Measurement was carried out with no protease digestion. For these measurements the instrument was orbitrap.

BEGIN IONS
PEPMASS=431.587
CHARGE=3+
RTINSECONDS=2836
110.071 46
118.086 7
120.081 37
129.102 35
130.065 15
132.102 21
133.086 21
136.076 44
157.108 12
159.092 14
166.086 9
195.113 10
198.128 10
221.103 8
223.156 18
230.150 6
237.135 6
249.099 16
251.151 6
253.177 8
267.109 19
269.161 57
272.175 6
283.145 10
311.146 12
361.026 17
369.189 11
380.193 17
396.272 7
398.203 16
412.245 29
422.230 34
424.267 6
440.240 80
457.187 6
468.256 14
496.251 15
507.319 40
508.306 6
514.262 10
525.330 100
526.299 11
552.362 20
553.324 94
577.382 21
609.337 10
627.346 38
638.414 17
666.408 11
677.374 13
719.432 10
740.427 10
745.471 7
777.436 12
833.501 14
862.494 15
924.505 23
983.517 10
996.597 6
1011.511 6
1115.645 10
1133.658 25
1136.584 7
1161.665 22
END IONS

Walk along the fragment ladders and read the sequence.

A neutral mass of 1291.739 Da follows from the precursor at m/z 431.587 with charge 3+.

y series (read from the C-terminus; start 19.018, water plus a proton):
y1 132.102: +113.084 = L/I
y2 269.161: +137.059 = H
y3 398.203: +129.042 = E
y4 526.299: +128.096 = K
y5 627.346: +101.047 = T
y6 740.427: +113.081 = L/I
Intact peptide (MH+) less the final y ion: 552.32 = a gap (residues unknown)

The b series is read from the N-terminus and starts from a proton (1.007):
b? 440.240: +439.233 = a gap (residues unknown)
b? 553.324: +113.084 = L/I
b? 666.408: +113.084 = L/I

That gives [439.233]LLTKEHL; these steps do not settle the rest. L = Leu or Ile.

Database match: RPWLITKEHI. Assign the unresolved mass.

RPW accounts for the 439.233 gap (calc. 439.233).
Total: 1291.740 Da calculated, 1291.739 Da from the precursor.

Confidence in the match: 99%
Assigned peaks: 110.071: imm H; 132.102: y1; 159.092: imm W; 230.150: TK internal; 237.135: b2-NH3; 249.099: EH-H2O internal; 251.151: y2-H2O; 267.109: EH internal; 269.161: y2; 380.193: y3-H2O; 398.203: y3; 412.245: a3; 422.230: b3-H2O; 440.240: b3; 496.251: TKEH internal; 525.330: a4; 526.299: y4; 553.324: b4; 609.337: y5-H2O; 627.346: y5; 638.414: a5; 666.408: b5; 740.427: y6